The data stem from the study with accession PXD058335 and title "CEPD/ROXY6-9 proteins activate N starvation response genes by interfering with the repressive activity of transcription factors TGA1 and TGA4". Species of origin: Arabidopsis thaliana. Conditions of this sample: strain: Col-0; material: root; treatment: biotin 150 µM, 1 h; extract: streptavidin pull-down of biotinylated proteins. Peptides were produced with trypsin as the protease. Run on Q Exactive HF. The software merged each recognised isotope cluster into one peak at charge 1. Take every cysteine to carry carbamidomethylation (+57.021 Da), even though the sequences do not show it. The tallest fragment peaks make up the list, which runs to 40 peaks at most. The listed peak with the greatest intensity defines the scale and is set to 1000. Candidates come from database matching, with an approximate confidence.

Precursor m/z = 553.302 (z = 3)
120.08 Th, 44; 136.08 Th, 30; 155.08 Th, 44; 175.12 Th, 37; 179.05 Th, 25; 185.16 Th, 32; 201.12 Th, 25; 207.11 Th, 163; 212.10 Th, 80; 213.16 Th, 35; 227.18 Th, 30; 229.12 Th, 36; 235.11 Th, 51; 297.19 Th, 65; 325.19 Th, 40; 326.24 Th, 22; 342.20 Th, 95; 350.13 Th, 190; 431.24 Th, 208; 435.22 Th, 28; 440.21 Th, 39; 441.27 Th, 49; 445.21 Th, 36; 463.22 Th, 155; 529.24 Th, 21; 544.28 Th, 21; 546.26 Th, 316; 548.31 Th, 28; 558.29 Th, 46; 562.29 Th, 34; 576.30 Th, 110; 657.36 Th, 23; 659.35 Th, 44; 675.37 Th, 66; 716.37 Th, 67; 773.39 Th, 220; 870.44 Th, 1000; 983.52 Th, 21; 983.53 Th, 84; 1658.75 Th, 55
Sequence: SFDLIVLPGGLN[Deamidated]GAQR (prob. 0.99)
Chemical formula: C74H120N20O23
Monoisotopic mass: 1656.8835 Da
Intensity explained: 93%
Backbone bonds with an ion: 12 of 15
Neutral mass: 1656.884 Da
Stretches of unproven order: S1-F2, G13-Q15
Explained peaks:
ion	m/z
y1	175.12
y4	431.24
y5	546.26
y6	659.35
y7	716.37
y8	773.39
y9	870.44
y10	983.53
b2	235.11
b3	350.13
b4	463.22
b5	576.30
b6	675.37
y5-NH3	529.24
b4-H2O	445.21
b5-H2O	558.29
b6-H2O	657.36
a2	207.11
a4	435.22
a5	548.31
internal PG	155.08
internal IV-CO	185.16
internal DL-CO	201.12
internal PGG	212.10
internal IV	213.16
internal LI	227.18
internal DL	229.12
internal LPGG	325.19
internal LIV	326.24
internal DLI	342.20
internal PGGLN[Deamidated]	440.21
internal DLIV	441.27
immonium F	120.08